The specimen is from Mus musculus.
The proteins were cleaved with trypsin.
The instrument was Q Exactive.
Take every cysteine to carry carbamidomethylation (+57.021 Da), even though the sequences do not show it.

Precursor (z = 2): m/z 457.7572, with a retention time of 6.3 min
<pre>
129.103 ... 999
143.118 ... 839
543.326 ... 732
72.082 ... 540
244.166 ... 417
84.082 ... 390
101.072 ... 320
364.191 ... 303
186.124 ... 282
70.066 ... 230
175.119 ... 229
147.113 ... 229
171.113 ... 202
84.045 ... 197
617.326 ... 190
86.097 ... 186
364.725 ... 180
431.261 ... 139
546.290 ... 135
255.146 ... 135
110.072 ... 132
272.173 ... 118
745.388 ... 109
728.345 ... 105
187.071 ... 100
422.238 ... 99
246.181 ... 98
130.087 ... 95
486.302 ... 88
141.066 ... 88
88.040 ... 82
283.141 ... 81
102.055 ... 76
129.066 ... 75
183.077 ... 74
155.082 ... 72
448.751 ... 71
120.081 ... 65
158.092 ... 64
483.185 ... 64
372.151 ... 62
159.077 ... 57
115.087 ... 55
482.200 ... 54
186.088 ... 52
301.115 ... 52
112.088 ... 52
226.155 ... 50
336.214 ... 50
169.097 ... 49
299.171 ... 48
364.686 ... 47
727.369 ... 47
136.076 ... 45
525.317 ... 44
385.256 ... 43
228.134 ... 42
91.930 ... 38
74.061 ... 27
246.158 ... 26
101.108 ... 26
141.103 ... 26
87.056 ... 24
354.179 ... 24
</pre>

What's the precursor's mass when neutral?
Multiplying (m/z − 1.00728) by 2 gives a neutral mass of 913.500 Da.

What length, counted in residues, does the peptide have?
The peptide is 9 residues long.

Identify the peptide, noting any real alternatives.
ADGKGTLPR
Confidence: 99%

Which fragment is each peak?
543.326 = y5 | 84.082 = imm K-17 | 70.066 = imm P | 175.119 = y1 | 86.097 = imm L/I | 364.725 = y7(2+) | 255.146 = y2-17 | 272.173 = y2 | 187.071 = b2 | 422.238 = y8(2+) | 486.302 = y4 | 88.040 = imm D | 448.751 = precursor-18(2+) | 158.092 = y1-17 | 159.077 = a2 | 112.088 = imm R-17 | 336.214 = y6(2+) | 525.317 = y5-18 | 385.256 = y3 | 74.061 = imm T | 101.108 = imm K | 354.179 = b4-18

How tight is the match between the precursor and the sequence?
Using the theoretical m/z of 457.7563, one obtains an error of +1.9 ppm.

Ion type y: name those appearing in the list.
y1, y2, y3, y4, y5, y6, y7 and y8.